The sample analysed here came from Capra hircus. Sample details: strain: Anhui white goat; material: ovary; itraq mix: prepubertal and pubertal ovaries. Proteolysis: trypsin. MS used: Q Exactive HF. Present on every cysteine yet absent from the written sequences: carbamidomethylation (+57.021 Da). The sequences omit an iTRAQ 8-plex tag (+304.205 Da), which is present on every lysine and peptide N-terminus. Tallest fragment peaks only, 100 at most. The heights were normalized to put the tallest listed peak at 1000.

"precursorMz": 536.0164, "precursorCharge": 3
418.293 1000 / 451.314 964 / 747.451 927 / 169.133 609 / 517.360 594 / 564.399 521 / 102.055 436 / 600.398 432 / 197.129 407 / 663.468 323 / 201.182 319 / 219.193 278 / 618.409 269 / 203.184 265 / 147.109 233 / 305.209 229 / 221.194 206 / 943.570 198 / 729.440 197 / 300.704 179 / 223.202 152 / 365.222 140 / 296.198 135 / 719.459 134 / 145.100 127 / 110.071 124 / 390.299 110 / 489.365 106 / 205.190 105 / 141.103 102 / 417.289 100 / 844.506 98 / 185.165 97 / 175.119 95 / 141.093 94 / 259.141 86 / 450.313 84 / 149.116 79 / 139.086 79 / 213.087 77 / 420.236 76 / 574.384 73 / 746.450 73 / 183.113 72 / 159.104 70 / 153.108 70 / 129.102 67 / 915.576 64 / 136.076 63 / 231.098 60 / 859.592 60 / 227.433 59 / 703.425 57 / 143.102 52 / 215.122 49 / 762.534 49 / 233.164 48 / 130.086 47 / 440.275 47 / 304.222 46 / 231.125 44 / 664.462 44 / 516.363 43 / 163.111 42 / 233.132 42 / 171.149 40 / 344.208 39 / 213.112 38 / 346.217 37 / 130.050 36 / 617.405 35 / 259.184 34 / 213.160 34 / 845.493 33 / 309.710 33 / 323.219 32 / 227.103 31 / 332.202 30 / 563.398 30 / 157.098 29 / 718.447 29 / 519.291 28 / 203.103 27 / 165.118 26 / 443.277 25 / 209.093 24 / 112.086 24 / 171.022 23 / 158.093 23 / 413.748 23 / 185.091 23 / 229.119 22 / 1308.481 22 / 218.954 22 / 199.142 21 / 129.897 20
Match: LVTEPVVLK
Reliability: secure
Chemical formula: C61[13C]14H132N16[15N]2O19
Precursor error: -3.3 ppm
Measured neutral mass: 1605.027 Da
Order not shown by the fragments: none
Ions assigned:
  102.055 E immonium
  169.133 internal PV-CO
  171.149 internal VV-CO
  185.165 internal VL-CO
  197.129 internal PV
  199.142 internal VV
  203.103 internal TE-CO
  213.087 internal TE-H2O
  213.160 internal VL
  227.103 internal EP
  231.098 internal TE
  305.209 intact tag
  390.299 a1
  418.293 b1
  451.314 y1
  489.365 a2
  517.360 b2
  564.399 y2
  600.398 b3-H2O
  618.409 b3
  663.468 y3
  719.459 a4
  729.440 b4-H2O
  747.451 b4
  762.534 y4
  844.506 b5
  859.592 y5
  915.576 a6
  943.570 b6